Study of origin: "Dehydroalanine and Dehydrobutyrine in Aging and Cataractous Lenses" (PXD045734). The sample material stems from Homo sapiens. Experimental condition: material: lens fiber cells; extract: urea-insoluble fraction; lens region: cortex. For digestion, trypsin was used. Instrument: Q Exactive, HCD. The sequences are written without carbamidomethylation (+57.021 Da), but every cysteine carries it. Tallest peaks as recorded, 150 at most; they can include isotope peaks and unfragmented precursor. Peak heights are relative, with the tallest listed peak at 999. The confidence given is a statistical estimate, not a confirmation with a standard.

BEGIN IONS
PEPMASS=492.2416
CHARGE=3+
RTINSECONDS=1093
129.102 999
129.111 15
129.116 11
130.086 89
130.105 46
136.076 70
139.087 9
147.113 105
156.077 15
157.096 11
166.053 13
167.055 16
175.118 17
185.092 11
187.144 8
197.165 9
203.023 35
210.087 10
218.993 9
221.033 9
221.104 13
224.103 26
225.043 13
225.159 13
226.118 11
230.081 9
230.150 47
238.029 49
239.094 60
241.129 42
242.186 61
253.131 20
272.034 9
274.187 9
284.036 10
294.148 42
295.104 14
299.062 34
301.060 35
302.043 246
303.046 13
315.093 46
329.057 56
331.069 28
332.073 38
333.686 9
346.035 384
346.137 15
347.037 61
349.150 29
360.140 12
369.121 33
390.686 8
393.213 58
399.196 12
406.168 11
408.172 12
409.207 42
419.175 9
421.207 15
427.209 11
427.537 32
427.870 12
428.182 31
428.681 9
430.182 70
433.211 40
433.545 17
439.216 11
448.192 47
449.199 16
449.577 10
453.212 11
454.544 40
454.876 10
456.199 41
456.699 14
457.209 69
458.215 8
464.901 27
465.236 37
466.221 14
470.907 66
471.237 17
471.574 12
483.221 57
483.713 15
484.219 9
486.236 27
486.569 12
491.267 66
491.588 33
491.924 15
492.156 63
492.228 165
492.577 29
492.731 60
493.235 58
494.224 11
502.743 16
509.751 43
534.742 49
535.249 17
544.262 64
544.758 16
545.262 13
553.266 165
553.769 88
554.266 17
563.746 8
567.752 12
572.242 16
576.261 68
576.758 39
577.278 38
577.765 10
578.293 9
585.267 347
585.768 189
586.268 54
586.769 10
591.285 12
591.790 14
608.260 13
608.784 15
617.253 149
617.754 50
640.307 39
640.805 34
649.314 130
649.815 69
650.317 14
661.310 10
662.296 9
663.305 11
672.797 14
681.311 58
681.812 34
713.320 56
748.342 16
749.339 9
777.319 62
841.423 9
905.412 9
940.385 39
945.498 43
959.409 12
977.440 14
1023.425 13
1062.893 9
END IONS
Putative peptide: LKTM[Oxidation]RQEDYM[Oxidation]K
How sure: near certain
PTMs: oxidation on M4 and oxidation on M10
Molecular formula: C61H103N17O21S2
Theoretical neutral mass: 1473.6956 Da
Mass error: +5.0 ppm
Share of listed intensity explained: 44%
Backbone bonds with an ion: 6 of 10
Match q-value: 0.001
Source protein: Desmoplakin (DSP, P15924)
Residues: 568-578
Species: Homo sapiens
Measured neutral mass: 1473.703 Da
Order not fixed by the main ion series: T3-E7
What each peak is: 129.102 = y1-H2O | 585.267 = y9-CH4SO++ | 585.768 = y9-CH4SO++ isotope | 617.253 = y9++ | 649.314 = y10-CH4SO++ | 147.113 = y1 | 130.086 = y1-NH3 | 136.076 = immonium Y | 457.209 = y3 | 649.815 = y10-CH4SO++ isotope | 470.907 = precursor-CH4SO+++ | 242.186 = b2 | 681.311 = y10++ | 393.213 = y3-CH4SO | 586.268 = y9-CH4SO++ 2nd isotope | 617.754 = y9++ isotope | 230.150 = y2-CH4SO | 509.751 = b8++ | 294.148 = y2 | 454.544 = y10+++ | 681.812 = y10++ isotope | 486.236 = precursor-H2O+++ | 471.237 = precursor-CH4SO+++ isotope | 572.242 = y4 | 650.317 = y10-CH4SO++ 2nd isotope | 591.790 = b9++ isotope | 672.797 = y10-NH3++ | 608.260 = y9-H2O++ | 225.159 = b2-NH3 | 486.569 = precursor-H2O+++ isotope | 591.285 = b9++ | 471.574 = precursor-CH4SO+++ 2nd isotope | 406.168 = y6-H2O++ | 586.769 = y9-CH4SO++ 3rd isotope | 454.876 = y10+++ isotope | 458.215 = y3 isotope